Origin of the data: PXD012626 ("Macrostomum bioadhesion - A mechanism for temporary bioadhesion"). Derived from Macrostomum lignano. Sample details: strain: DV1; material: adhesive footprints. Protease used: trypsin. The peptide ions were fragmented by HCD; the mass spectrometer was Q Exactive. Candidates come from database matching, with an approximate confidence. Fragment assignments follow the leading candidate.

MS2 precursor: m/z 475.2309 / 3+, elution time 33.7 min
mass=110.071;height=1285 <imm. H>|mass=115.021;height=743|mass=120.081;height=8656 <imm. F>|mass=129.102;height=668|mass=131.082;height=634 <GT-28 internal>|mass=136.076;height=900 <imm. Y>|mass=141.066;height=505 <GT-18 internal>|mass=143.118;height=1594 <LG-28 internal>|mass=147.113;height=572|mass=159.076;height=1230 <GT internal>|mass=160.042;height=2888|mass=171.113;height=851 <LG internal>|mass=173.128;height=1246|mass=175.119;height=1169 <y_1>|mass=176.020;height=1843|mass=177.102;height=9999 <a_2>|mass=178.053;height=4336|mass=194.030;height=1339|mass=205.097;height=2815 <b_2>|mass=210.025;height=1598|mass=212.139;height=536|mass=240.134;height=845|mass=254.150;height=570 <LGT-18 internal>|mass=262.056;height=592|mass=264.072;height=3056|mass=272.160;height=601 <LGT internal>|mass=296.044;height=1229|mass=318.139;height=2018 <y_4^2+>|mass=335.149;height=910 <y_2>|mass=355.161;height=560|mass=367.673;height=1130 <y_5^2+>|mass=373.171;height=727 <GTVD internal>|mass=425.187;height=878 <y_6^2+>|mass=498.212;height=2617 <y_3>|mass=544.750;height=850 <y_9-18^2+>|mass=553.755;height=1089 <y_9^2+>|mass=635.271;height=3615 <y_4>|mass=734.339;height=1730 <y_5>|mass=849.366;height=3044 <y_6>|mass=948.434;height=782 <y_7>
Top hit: GFLGTVDVHYC[Carbamidomethyl]R
Confidence: high
Modified residues: carbamidomethylation on C11
Formula: C63H94N18O18S
Monoisotopic mass: 1422.6714 Da
Mass error: -0.4 ppm
Bonds covered: 9 of 11
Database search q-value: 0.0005